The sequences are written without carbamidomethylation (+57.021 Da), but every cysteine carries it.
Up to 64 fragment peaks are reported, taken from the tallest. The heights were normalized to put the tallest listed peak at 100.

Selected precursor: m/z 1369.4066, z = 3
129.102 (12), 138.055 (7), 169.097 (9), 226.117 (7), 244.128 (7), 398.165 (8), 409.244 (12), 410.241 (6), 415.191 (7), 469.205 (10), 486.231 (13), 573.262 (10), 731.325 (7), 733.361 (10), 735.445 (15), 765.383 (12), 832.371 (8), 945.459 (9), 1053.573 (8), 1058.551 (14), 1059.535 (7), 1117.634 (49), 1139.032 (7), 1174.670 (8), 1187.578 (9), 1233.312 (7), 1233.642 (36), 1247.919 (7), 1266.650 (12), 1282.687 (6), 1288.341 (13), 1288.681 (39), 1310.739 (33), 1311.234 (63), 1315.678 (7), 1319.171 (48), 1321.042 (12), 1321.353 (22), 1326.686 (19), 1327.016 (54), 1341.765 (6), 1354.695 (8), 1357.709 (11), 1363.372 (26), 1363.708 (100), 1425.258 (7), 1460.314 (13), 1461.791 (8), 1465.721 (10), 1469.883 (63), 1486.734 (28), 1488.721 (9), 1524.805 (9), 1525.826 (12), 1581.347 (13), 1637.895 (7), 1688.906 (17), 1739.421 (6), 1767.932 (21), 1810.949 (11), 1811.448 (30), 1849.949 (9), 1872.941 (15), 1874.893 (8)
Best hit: KDGNASGTTLLEALDCILPPTRPTDKPLRLPLQDVYK 90%
Modified residues: only the fixed ones | Monoisotopic mass: 4105.1882 Da | Share of listed intensity explained: 55% | Backbone bonds with an ion: 14 of 36 | Precursor neutral mass: 4105.198 Da | Order not shown by the fragments: K1-D2, G3-N4, G7-T8, A13-D15, C16-L18, P19-D25, P27-D34, V35-K37
Fragment matches: y3 = 409.244, y11 = 1341.765, y12 = 1469.883, y12²⁺ = 735.445, y19²⁺ = 1117.634, y22²⁺ = 1310.739, y25²⁺ = 1460.314, y26²⁺ = 1524.805, y27²⁺ = 1581.347, y28²⁺ = 1637.895, b2 = 244.128, b4 = 415.191, b5 = 486.231, b6 = 573.262, b8 = 731.325, b9 = 832.371, b10 = 945.459, b11 = 1058.551, b12 = 1187.578, b15 = 1486.734, b18 = 1872.941, b25²⁺ = 1319.171, y1-H2O = 129.102, b2-H2O = 226.117, b4-NH3 = 398.165, b5-NH3 = 469.205, b14-NH3 = 1354.695, precursor-NH3³⁺ = 1363.708, y22²⁺ iso1 = 1311.234

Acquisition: Sample source (organism): Homo sapiens. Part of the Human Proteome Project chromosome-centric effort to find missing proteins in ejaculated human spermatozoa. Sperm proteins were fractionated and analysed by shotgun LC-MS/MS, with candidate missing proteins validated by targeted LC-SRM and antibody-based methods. The sample: material: ejaculated spermatozoa. Protein digestion was performed with trypsin. The fragments were produced by HCD.